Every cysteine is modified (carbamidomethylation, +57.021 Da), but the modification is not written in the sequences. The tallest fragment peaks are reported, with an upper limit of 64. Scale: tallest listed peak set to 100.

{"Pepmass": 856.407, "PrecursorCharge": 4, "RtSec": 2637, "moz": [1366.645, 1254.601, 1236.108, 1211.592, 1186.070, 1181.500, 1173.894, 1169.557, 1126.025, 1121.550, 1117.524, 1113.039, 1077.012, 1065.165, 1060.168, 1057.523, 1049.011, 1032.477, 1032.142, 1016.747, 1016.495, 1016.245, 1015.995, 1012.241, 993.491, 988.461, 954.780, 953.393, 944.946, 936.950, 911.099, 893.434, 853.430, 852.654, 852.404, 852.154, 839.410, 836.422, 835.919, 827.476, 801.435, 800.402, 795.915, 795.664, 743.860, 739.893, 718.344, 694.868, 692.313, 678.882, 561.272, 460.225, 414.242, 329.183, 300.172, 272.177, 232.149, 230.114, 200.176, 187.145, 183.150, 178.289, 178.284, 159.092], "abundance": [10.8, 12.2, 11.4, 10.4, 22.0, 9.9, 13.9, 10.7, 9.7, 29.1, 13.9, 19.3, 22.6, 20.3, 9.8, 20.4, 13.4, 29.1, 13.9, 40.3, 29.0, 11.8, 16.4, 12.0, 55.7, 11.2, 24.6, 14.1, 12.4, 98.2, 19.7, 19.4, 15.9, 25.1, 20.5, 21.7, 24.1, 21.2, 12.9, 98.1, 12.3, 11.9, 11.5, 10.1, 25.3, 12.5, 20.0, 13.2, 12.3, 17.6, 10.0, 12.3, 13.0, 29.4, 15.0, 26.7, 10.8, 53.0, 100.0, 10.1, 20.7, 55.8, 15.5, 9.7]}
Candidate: TQVMTMGGM(ox)VEQQLSDAITAMHNQDSDLAKR (moderate, 80%) / TQVMTM(ox)GGMVEQQLSDAITAMHNQDSDLAKR (very weak, 20%)
Protein match: Phosphate-specific transport system accessory protein PhoU (phoU, P0A9K7)
Organism: Escherichia coli
Measured neutral mass: 3421.599 Da
Annotation, taking the likeliest candidate: 936.950 -> y17^2, 993.491 -> y18^2, 230.114 -> b2, 329.183 -> b3, 1121.550 -> y20^2, 1032.477 -> y28^3 isotope, 743.860 -> y13^2, 852.654 -> parent-17^4 2nd isotope, 954.780 -> y26^3, 1186.070 -> y21^2, 852.154 -> parent-17^4, 836.422 -> y15^2 isotope, 852.404 -> parent-17^4 isotope, 1057.523 -> y19^2, 1065.165 -> y29^3, 911.099 -> y25^3, 893.434 -> y16^2, 1113.039 -> y20-17^2, 953.393 -> b9, 1032.142 -> y28^3, 1049.011 -> y19-17^2, 835.919 -> y15^2, 460.225 -> b4, 692.313 -> b6, 800.402 -> y14^2, 988.461 -> y27^3, 561.272 -> b5, 1181.500 -> b11

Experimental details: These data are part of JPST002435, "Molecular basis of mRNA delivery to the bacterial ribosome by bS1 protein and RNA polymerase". Sample source (organism): Escherichia coli. The sample: fraction: peptide SEC fraction 6. Protease used: trypsin. MS instrument: Orbitrap Fusion Lumos | fragmentation: HCD.